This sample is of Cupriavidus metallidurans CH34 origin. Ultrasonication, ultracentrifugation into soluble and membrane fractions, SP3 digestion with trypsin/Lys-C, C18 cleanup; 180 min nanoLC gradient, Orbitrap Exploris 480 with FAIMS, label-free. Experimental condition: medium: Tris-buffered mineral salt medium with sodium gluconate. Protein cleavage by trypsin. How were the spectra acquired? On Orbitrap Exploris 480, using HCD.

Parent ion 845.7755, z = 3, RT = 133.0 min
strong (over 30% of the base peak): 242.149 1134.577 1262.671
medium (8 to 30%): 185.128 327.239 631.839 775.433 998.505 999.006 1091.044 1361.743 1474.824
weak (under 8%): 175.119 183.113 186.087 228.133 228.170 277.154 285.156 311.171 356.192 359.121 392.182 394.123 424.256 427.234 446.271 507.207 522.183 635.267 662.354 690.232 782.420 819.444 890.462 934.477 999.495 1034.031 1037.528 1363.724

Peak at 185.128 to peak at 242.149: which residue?
The spacing comes out at 57.021. That corresponds to glycine (G), residue mass 57.021.

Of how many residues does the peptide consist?
Its length is 24 residues.

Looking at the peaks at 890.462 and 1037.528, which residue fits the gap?
Observed 147.066, residue mass 147.068, matched to phenylalanine (F).

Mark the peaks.
y1 = 175.119, y4 = 446.271, y6 = 662.354, y7 = 775.433, y8 = 890.462, y9 = 1037.528, y10 = 1134.577, y11 = 1262.671, y11++ = 631.839, y12 = 1361.743, y13 = 1474.824, y14++ = 819.444, y16++ = 934.477, y18++ = 998.505, y19++ = 1034.031, y20++ = 1091.044, b2 = 185.128, b3 = 242.149, int. NA = 186.087, int. LN = 228.133, int. VK = 228.170, int. YL = 277.154, int. GLN = 285.156, int. AGLN = 356.192, int. GADD = 359.121, int. DYL = 392.182, int. DDY = 394.123, int. DDYL = 507.207, y18++ iso1 = 999.006

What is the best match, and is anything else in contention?
* IAGLNAGADDYLVKPFDLSELSAR [99%]